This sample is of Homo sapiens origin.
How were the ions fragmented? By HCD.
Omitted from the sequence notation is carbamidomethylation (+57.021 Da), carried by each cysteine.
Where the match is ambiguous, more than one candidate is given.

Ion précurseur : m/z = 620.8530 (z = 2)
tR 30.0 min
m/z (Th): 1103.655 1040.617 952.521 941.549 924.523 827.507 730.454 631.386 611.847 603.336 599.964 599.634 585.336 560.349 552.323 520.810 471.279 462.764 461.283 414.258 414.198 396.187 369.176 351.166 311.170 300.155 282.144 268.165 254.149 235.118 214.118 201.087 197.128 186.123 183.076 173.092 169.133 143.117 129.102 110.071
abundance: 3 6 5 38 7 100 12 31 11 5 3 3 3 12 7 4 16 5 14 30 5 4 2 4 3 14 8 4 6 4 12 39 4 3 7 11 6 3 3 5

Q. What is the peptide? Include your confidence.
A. EAVNPVAVGKTR - almost certain

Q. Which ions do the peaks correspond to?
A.
m/z 461.28: y4
m/z 560.35: y5 +V
m/z 631.39: y6 +A
m/z 730.45: y7 +V
m/z 827.51: y8 +P
m/z 414.26: y8²⁺
m/z 941.55: y9 +N
m/z 471.28: y9²⁺
m/z 1040.62: y10 +V
m/z 520.81: y10²⁺
m/z 201.09: b2 +EA
m/z 300.16: b3 +V
m/z 414.20: b4 +N
m/z 924.52: y9-NH3
m/z 462.76: y9-NH3²⁺
m/z 183.08: b2-H2O
m/z 282.14: b3-H2O
m/z 396.19: b4-H2O
m/z 173.09: a2
m/z 611.85: p-H2O²⁺
m/z 169.13: PV-CO internal
m/z 186.12: GK internal
m/z 197.13: PV internal
m/z 214.12: VN internal
m/z 268.17: PVA internal
m/z 311.17: VNP internal

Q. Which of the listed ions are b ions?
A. b2, b3 and b4.

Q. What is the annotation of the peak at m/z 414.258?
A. The signal at m/z 414.258 corresponds to y8²⁺, namely the last 8 residues (PVAVGKTR), charge 2+.

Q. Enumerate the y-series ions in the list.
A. y4, y5, y6, y7, y8, y9 and y10.

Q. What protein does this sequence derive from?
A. 2-oxoadipate dehydrogenase complex component E1 (DHTKD1, Q96HY7), residues 291 to 302.